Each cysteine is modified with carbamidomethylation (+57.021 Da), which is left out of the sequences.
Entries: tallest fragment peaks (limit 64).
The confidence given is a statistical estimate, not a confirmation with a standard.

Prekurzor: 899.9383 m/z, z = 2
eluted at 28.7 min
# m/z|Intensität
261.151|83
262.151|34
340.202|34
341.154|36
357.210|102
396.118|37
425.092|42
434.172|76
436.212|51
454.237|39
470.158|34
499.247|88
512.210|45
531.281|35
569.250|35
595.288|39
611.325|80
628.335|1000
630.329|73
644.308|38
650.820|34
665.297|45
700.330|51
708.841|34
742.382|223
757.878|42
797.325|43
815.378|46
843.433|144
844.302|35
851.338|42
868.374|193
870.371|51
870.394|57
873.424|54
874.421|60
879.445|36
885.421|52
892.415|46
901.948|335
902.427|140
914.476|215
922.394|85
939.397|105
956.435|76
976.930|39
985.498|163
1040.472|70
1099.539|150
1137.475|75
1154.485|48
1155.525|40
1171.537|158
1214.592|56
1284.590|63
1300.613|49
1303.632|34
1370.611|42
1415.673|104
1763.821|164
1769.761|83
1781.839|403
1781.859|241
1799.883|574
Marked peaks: 261.15 -> y2+, 531.28 -> y5+, 628.34 -> y6+, 742.38 -> y7+, 843.43 -> y8+, 914.48 -> y9+, 985.50 -> y10+, 1099.54 -> y11+, 1300.61 -> y13+, 650.82 -> y13++, 499.25 -> b5+, 700.33 -> b7+, 885.42 -> b9+, 956.44 -> b10+, 1171.54 -> b12+, 611.33 -> y6-NH3+, 569.25 -> b6-NH3+, 797.33 -> b8-NH3+, 868.37 -> b9-NH3+, 939.40 -> b10-NH3+, 1040.47 -> b11-NH3+, 1154.49 -> b12-NH3+
Top hit: GLDVNSNNAATNPNGVNK, probability 99%
Theoretical neutral mass: 1797.8606 Da; Error: +0.8 ppm; Explained intensity: 45%; Backbone bonds with an ion: 9 of 17; Organism: Flavobacterium johnsoniae; Observed mass: 1797.862 Da; Termini: one end was not made by the enzyme; Stretches of unproven order: G1-N5, S6-N7, N14-V16, N17-K18

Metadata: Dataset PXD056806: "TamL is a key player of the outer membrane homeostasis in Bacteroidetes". The sample was obtained from Flavobacterium johnsoniae. Conditions of this sample: medium: CYE medium. The proteins underwent trypsin digestion. Data acquired on timsTOF Pro.